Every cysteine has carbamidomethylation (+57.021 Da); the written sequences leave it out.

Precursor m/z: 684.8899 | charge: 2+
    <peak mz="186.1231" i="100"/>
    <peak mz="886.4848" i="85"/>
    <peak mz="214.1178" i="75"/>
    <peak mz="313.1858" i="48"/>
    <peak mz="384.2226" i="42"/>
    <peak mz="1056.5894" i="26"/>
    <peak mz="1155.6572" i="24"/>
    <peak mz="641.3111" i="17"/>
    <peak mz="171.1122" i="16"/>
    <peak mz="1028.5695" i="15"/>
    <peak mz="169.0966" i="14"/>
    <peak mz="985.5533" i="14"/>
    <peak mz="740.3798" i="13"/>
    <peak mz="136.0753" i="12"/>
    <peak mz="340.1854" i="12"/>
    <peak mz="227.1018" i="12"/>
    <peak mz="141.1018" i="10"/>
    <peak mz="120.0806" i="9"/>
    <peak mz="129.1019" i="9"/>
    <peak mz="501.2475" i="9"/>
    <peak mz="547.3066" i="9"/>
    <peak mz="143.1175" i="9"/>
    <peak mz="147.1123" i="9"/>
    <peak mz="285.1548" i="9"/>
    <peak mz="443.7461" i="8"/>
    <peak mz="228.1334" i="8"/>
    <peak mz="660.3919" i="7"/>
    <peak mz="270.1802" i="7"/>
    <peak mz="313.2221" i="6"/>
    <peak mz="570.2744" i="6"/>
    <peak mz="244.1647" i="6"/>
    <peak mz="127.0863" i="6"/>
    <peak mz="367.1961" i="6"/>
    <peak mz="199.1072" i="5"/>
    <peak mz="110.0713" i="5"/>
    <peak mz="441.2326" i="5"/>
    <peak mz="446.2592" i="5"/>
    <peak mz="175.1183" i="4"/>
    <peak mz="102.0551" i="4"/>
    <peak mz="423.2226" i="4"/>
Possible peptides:
1. NVVAVPEITEAVK (0.99)
Mods: none; Molecular formula: C61H105N15O20; Calculated monoisotopic mass: 1367.7660 Da; Bonds covered: 8 of 12; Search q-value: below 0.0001; Protein match: Glycerol-3-phosphate dehydrogenase [NAD(+)] (LOC115577296, A0A671WUQ5); Taxon: Sparus aurata
Explained peaks:
- 102.06: Imm-E
- 129.10: y1-H2O
- 143.12: int VA-CO
- 147.11: y1
- 171.11: int VA
- 186.12: a2
- 199.11: int PE-CO
- 214.12: b2
- 227.10: int PE
- 270.18: int VVA
- 313.19: b3
- 340.19: int PEI
- 367.20: b4-NH3
- 384.22: b4
- 441.23: int PEIT
- 443.75: y8++
- 446.26: y4
- 547.31: y5
- 570.27: int PEITE
- 641.31: int PEITEA
- 660.39: y6
- 886.48: y8
- 985.55: y9
- 1056.59: y10
- 1155.66: y11

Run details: The sample is from Sparus aurata. Sample conditions: material: skin mucus; treatment: hypoxia. The digestion used trypsin. MS/MS acquired on Q Exactive.